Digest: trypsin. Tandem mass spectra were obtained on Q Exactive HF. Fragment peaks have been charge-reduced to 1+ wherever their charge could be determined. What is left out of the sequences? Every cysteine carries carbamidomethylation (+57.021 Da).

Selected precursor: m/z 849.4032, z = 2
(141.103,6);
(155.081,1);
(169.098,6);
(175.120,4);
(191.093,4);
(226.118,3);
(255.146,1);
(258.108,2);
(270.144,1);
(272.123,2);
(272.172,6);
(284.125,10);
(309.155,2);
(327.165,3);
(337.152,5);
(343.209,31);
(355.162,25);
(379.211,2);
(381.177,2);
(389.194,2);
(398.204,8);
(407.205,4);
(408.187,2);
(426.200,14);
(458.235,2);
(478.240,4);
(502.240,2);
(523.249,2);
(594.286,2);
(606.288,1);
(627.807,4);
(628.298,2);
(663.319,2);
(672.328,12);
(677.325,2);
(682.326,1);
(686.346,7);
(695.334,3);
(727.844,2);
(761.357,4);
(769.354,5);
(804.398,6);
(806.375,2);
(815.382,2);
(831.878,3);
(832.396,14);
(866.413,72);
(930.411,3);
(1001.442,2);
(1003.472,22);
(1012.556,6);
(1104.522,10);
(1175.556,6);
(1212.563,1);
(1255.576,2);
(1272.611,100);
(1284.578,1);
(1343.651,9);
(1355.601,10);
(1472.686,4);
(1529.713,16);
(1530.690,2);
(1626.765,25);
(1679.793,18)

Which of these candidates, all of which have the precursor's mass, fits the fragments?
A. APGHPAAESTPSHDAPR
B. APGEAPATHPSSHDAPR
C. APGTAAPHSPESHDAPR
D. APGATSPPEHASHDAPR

Option B: APGEAPATHPSSHDAPR.

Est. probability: 0.99
Labelled peaks: 1272.61 is y12, 866.41 is y8, 343.21 is y3, 355.16 is b4, 1626.77 is y16, 1003.47 is y9, 1529.71 is y15, 426.20 is b5, 832.40 is b9, 672.33 is y13 2+, 284.13 is int(PGE), 1104.52 is y10, 1355.60 is b14, 1343.65 is y13, 398.20 is a5, 1175.56 is y11, 169.10 is b2, 804.40 is a9, 141.10 is a2, 272.17 is y2, 769.35 is y7, 337.15 is b4-H2O, 407.21 is int(PATH), 175.12 is y1, 627.81 is y12-H2O 2+, 1472.69 is y14, 695.33 is b8, 327.17 is a4, 226.12 is b3, 523.25 is b6, 663.32 is y13-H2O 2+, 408.19 is b5-H2O, 594.29 is b7, 677.33 is b8-H2O, 502.24 is y9 2+, 258.11 is int(GEA), 272.12 is int(PSS), 628.30 is y12-NH3 2+, 458.24 is y4, 727.84 is y14-H2O 2+, 1255.58 is y12-NH3, 270.14 is int(PAT), 682.33 is y6, 155.08 is int(PG), 255.15 is y2-NH3